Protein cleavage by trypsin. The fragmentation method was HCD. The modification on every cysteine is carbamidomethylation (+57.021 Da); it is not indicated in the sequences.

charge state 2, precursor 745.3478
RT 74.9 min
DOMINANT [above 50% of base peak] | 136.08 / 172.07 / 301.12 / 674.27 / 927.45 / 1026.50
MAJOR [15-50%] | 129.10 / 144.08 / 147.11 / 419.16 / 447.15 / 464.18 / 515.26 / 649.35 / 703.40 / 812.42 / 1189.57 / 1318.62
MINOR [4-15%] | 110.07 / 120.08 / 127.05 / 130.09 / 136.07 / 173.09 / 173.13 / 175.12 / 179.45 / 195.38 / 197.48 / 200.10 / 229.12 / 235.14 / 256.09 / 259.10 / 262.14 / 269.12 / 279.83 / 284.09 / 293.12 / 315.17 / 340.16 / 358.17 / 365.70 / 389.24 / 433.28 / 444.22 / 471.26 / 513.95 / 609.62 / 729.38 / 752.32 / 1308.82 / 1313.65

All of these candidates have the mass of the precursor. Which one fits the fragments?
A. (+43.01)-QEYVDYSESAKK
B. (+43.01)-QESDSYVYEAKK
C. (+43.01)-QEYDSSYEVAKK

Choose A, (+43.01)-QEYVDYSESAKK. In terms of matched b and y ions, the counts are 11 for A, 5 for B and 7 for C.

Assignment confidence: 0.99
Interpreted peaks: y1-H2O = 129.10; y1-NH3 = 130.09; immonium Y = 136.08; a1 = 144.08; y1 = 147.11; b1 = 172.07; b2-NH3 = 284.09; EY internal = 293.12; b2 = 301.12; y4 = 433.28; b3-NH3 = 447.15; b3 = 464.18; y6 = 649.35; y7 = 812.42; y8 = 927.45; y9 = 1026.50; y10 = 1189.57; y11 = 1318.62